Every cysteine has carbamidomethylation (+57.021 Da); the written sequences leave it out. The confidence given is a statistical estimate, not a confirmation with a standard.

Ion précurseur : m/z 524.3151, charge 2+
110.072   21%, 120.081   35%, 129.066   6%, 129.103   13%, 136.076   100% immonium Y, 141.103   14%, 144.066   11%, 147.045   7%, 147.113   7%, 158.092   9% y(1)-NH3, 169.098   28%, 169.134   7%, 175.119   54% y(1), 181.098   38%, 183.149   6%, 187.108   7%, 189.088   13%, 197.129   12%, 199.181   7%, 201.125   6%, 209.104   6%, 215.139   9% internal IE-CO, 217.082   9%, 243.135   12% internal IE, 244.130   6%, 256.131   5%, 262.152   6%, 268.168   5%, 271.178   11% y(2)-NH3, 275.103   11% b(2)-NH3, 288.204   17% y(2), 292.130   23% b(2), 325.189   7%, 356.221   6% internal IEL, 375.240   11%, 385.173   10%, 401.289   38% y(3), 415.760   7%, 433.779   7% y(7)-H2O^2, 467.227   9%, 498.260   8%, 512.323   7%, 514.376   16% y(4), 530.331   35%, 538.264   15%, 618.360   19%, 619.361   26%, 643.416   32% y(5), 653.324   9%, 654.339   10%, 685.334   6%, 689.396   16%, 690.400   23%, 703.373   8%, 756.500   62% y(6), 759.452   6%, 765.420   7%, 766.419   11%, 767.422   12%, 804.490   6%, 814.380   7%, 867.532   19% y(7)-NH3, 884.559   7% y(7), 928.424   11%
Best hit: YQIELLLR [0.99]
Modifications: none
Formula: C49H82N12O13
Mass error: +3.1 ppm
Explained intensity: 44%
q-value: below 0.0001
Source protein: Periplakin (PPL, O60437)
Taxon: Homo sapiens
Precursor neutral mass: 1046.616 Da

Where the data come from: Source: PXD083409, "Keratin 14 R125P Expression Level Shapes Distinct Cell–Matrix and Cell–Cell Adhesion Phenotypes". The sample was taken from Homo sapiens. Cells grown 72 h, crosslinked with DTBP, lysed in RIPA, cell bodies washed off, adhesion complexes scraped, acetone-precipitated, in-gel trypsin digested; nanoLC-MS/MS (UltiMate 3000, Q Exactive HF, 60 min gradient), Mascot/Scaffold spectral counting. Sample conditions: material: integrin adhesion complexes from keratinocytes; time: 72 h culture; extract: DTBP-crosslinked integrin adhesion complex isolation, in-gel trypsin digestion. Enzyme: trypsin. The data come from Q Exactive HF.